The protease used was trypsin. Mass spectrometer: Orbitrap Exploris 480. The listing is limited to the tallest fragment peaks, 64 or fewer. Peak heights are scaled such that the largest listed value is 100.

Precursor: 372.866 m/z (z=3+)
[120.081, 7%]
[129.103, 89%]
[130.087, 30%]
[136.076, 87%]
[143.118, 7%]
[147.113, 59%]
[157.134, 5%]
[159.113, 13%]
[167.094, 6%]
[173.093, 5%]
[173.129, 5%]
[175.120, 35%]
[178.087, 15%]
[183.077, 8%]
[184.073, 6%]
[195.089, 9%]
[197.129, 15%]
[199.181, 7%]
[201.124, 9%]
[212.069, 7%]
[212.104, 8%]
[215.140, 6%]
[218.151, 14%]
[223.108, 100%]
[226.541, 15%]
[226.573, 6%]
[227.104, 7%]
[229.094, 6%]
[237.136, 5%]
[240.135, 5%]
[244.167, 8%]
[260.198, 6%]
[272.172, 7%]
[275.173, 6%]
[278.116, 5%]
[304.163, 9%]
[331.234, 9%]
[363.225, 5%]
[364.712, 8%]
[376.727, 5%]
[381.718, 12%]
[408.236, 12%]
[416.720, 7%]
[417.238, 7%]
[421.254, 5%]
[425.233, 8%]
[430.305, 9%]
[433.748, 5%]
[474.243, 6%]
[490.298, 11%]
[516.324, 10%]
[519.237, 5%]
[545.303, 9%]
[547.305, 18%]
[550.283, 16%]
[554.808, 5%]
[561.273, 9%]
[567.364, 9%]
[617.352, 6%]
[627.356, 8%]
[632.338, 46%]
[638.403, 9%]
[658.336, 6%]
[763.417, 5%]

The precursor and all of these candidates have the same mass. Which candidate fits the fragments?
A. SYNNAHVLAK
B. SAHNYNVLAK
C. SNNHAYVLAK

A: SYNNAHVLAK. Count of matched b and y ions: 8 for A, 4 for B and 4 for C.

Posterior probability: 99%
Ion assignments:
y1 147.113
y2 218.151
y3 331.234
y4 430.305
y5 567.364
y6 638.403
y7++ 376.727
y8++ 433.748
y1-H2O 129.103
y1-NH3 130.087
y2-NH3 201.124
y8-NH3++ 425.233
a2 223.108
int. AHVL 421.254
imm. Y 136.076